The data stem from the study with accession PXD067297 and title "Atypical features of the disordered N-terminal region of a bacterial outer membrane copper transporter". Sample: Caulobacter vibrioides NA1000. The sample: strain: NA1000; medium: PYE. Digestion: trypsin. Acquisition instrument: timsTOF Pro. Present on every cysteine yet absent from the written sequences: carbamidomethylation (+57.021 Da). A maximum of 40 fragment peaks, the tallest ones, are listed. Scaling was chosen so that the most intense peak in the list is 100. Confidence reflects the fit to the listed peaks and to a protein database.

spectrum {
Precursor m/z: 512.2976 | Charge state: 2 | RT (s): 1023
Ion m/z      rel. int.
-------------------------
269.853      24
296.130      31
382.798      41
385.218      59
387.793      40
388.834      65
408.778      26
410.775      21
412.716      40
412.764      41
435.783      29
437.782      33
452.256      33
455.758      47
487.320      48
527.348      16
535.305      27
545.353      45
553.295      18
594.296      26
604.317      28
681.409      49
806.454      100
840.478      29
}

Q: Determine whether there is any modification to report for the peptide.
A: No, nothing to report.

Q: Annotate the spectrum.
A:
ion	m/z
y5	487.32
y7	681.41
y10++	455.76
b7	594.30
b9	806.45

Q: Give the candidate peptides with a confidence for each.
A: IAASHGGVLAK
Assignment confidence: 95%

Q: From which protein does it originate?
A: Homoserine O-acetyltransferase (metXA, B8GZZ0), residues 293 to 303.